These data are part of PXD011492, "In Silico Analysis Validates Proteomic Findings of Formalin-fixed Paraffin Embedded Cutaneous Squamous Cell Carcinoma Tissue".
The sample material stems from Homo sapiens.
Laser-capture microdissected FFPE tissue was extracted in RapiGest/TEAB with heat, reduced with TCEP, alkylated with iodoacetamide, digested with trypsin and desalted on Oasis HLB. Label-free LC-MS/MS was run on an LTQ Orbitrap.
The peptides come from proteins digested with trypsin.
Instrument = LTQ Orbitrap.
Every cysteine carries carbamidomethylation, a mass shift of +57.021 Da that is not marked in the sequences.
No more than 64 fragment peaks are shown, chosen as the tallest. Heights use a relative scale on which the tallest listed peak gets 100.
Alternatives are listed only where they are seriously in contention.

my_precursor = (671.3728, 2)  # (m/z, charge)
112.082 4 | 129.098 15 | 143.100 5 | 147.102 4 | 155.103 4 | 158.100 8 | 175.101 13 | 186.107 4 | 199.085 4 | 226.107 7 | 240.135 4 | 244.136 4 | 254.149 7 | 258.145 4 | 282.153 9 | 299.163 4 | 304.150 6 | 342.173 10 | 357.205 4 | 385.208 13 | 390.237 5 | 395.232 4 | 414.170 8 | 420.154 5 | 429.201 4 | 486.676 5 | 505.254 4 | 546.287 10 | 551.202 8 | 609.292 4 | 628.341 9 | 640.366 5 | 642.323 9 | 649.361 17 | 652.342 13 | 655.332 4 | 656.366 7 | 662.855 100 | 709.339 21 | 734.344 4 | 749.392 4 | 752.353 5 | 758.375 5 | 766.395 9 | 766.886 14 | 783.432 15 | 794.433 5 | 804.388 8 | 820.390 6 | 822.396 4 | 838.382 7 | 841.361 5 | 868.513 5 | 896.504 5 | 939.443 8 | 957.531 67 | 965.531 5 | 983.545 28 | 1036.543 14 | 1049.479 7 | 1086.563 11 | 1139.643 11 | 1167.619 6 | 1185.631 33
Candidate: RVEPTVTISPSR
Conf.: 0.99
Next best: -
Chemical formula: C57H100N18O19
Share of listed intensity explained: 47%
Taxon: Homo sapiens
Measured neutral mass: 1340.731 Da
Order not fixed by the main ion series: P4-T7, P10-S11
Fragment assignments: parent-NH3(2+) at 662.855 | y9 at 957.531 | y11 at 1185.631 | b9 at 983.545 | b7 at 783.432 | b3 at 385.208 | y10 at 1086.563 | y3-NH3 at 342.173 | b7-NH3 at 766.395 | b11 at 1167.619 | a8 at 868.513 | b9-H2O at 965.531 | b8 at 896.504 | y2-H2O at 244.136 | y4-NH3 at 429.201